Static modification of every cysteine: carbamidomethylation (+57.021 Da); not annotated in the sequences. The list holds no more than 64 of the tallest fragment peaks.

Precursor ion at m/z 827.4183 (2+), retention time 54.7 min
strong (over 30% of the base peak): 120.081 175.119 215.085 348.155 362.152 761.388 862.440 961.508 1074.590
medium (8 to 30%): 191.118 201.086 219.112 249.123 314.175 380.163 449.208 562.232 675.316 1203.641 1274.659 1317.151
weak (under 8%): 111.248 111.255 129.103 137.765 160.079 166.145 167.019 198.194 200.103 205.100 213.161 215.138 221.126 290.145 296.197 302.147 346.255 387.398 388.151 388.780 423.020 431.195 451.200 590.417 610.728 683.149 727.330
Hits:
- MTFAEIVTPFNIDR (prob. 99%)
Calculated monoisotopic mass: 1652.8232 Da; Matched intensity: 80%
Matched peaks: [(175.119, "y1 +R"), (290.145, "y2 +D"), (761.388, "y6"), (862.440, "y7 +T"), (961.508, "y8 +V"), (1074.590, "y9 +I"), (1203.641, "y10 +E"), (1274.659, "y11 +A"), (380.163, "b3 +MTF"), (451.200, "b4 +A"), (215.085, "b2-H2O"), (362.152, "b3-H2O"), (562.232, "b5-H2O"), (675.316, "b6-H2O"), (205.100, "a2"), (191.118, "FA-CO internal"), (201.086, "AE internal"), (213.161, "IV internal"), (219.112, "FA internal"), (221.126, "TF-CO internal"), (249.123, "TF internal"), (348.155, "FAE internal"), (120.081, "imm(F)")]

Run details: organism=Homo sapiens. Fragmentation = HCD.